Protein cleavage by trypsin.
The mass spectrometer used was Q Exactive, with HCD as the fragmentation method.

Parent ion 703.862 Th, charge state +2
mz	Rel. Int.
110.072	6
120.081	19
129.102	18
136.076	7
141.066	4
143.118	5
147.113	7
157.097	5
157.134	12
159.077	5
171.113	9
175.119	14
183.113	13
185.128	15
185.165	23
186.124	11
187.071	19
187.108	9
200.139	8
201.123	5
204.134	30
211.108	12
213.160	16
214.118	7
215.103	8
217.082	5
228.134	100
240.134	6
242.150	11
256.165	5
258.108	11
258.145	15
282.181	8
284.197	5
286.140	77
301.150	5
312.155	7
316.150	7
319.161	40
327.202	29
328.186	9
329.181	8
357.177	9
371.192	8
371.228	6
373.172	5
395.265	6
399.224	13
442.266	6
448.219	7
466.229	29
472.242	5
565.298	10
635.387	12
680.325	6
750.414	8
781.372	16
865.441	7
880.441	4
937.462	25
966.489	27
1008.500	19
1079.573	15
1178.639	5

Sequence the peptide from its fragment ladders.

Precursor neutral mass is 1405.709 Da (m/z 703.862, charge state 2+).

Reading from the C-terminal end, the y series starts at water plus a proton (19.018):
y1 147.113: +128.095 = K
y2 204.134: +57.021 = G
y3 319.161: +115.027 = a gap consistent with D
y4 466.229: +147.068 = F
y5 565.298: +99.069 = V
y6 680.325: +115.027 = D
y7 781.372: +101.047 = T
y8 880.441: +99.069 = V
y9 937.462: +57.021 = G
y10 1008.500: +71.038 = A
MH+ - last y ion: 398.22 = a gap (residues unknown)

Stepping through the b ions from the N-terminus, beginning from a proton (1.007):
b ion 187.071: +186.064 = a gap that fits W, or A + D, or E + G (order open)
b ion 286.140: +99.069 = V
b ion 399.224: +113.084 = L/I

From these steps alone: {186.064}VLAGVTDVF{115.027}GK. Read L as L or I.

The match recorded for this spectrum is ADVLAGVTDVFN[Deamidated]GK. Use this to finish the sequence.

AD accounts for the 186.064 gap (calc. 186.064).
N[Deamidated] accounts for the 115.027 gap (calc. 115.027).
The peptide's calculated mass is 1405.709 Da.

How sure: secure, 99%
What each peak is:
  147.113 y1 +K
  204.134 y2 +G
  319.161 y3 +N[Deamidated]
  466.229 y4 +F
  565.298 y5 +V
  680.325 y6 +D
  781.372 y7 +T
  880.441 y8 +V
  937.462 y9 +G
  1008.500 y10 +A
  187.071 b2 +AD
  286.140 b3 +V
  399.224 b4 +L
  129.102 y1-H2O
  186.124 y2-H2O
  187.108 y2-NH3
  301.150 y3-H2O
  448.219 y4-H2O
  159.077 a2
  258.145 a3
  371.228 a4
  228.134 int(AGV)
  242.150 int(LAG)
  284.197 int(VLA)
  316.150 int(VTD)
  328.186 int(DVL)
  329.181 int(AGVT)
  373.172 int(GVTD)
  120.081 Imm-F